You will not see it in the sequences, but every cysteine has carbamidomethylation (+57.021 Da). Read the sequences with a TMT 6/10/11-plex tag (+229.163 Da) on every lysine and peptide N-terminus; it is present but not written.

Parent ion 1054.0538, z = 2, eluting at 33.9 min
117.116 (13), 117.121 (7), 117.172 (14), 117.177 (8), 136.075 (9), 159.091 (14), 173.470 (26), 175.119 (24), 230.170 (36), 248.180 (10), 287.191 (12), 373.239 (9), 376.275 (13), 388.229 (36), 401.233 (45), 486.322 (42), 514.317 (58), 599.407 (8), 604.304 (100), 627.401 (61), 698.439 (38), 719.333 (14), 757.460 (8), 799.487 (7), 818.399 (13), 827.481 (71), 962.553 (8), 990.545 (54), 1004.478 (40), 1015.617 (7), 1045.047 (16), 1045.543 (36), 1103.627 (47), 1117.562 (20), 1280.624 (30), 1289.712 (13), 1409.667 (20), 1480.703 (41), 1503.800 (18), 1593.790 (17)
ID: GNIIAEYIWVDSEGGVR
How sure: 99%
Alternatives: none found
Molecular formula: C92[13C]4H148N23[15N]O29
Calculated mass: 2106.0949 Da
Mass error: -0.9 ppm
Explained intensity: 90%
Protein: Glutamine synthetase (CTHT_0062540, G0SE59)
Protein positions: 24-40
Protein's organism: Chaetomium thermophilum
Residues the ladder does not order: S12-E13, G14-V16
Fragment assignments: y1 at 175.119 | y4 at 388.229 | y6 at 604.304 | y7 at 719.333 | y8 at 818.399 | y9 at 1004.478 | y10 at 1117.562 | y11 at 1280.624 | y12 at 1409.667 | y13 at 1480.703 | y14 at 1593.790 | b1 at 287.191 | b2 at 401.233 | b3 at 514.317 | b4 at 627.401 | b5 at 698.439 | b6 at 827.481 | b7 at 990.545 | b8 at 1103.627 | b9 at 1289.712 | b11 at 1503.800 | a2 at 373.239 | a3 at 486.322 | a4 at 599.407 | a6 at 799.487 | a7 at 962.553 | precursor-H2O^2+ at 1045.047 | precursor-NH3^2+ at 1045.543 | imm Y at 136.075 | imm W at 159.091 | intact tag at 230.170

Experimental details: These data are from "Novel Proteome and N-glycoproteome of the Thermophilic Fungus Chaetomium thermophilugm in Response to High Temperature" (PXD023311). organism=Thermochaetoides thermophila. Sample conditions: strain: CGMCC 3.17990; material: mycelium; medium: CCM medium; time: 3 days growth; temperature: 30, 50 and 55 °C mixed in one TMT set; fraction: 1. Digestion: trypsin. Which instrument and fragmentation? Q Exactive Plus and HCD.